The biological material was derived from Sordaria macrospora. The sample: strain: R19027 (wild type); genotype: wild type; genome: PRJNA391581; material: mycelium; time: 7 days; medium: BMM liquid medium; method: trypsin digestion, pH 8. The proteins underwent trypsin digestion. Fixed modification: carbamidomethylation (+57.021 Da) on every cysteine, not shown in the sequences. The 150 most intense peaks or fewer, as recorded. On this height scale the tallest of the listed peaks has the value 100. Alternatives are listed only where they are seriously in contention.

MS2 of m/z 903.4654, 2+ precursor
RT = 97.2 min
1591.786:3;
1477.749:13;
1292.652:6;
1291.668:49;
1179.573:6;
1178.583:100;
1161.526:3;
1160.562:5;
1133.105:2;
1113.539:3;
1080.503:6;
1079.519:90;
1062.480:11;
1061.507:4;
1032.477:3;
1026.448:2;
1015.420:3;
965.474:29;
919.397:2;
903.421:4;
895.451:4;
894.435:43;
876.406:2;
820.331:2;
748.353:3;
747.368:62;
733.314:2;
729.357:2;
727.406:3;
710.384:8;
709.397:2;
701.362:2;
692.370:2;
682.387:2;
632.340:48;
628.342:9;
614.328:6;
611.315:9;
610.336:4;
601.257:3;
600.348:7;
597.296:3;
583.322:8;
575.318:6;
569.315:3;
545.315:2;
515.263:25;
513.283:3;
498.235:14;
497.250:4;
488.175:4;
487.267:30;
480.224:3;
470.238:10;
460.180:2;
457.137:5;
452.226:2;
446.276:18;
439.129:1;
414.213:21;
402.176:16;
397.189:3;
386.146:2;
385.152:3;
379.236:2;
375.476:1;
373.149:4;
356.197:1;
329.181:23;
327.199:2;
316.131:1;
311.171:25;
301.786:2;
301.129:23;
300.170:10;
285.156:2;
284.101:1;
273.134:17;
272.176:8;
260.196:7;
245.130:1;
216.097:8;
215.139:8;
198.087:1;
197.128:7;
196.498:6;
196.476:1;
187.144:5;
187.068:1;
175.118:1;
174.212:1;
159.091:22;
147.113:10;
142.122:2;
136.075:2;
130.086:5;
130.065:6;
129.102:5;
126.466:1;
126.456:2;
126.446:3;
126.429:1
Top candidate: LTNWLVNAFN(+0.98)GEWLK (high)
Molecular formula: C86H124N20O23
Calculated monoisotopic mass: 1804.9148 Da
Share of listed intensity explained: 85%
Bond coverage: 13 of 14
Species: Sordaria macrospora
Precursor neutral mass: 1804.916 Da
Assigned peaks: y1-H2O+ = 129.102, y1-NH3+ = 130.086, y1+ = 147.113, W immonium = 159.091, a2+ = 187.144, b2-H2O+ = 197.128, int. TN-H2O = 198.087, b2+ = 215.139, int. TN = 216.097, y2+ = 260.196, int. WL-CO = 272.176, int. NW-CO = 273.134, int. VNA = 285.156, int. WL = 300.170, int. NW = 301.129, b3-H2O+ = 311.171, int. EW = 316.131, b3+ = 329.181, int. GEW = 373.149, int. TNW = 402.176, int. NWL = 414.213, y3+ = 446.276, a4+ = 487.267, int. N(+0.98)GEW = 488.175, b4-H2O+ = 497.250, b4-NH3+ = 498.235, int. NWLV = 513.283, b4+ = 515.263, y4+ = 575.318, a5+ = 600.348, b5-H2O+ = 610.336, b5-NH3+ = 611.315, y5-H2O+ = 614.328, b5+ = 628.342, y5+ = 632.340, b6-H2O+ = 709.397, b6-NH3+ = 710.384, b6+ = 727.406, y6-H2O+ = 729.357, y6+ = 747.368, y7+ = 894.435, y8+ = 965.474, y9-H2O+ = 1061.507, y9-NH3+ = 1062.480, y9+ = 1079.519, y10-H2O+ = 1160.562, y10+ = 1178.583, y11+ = 1291.668, y12+ = 1477.749, y13+ = 1591.786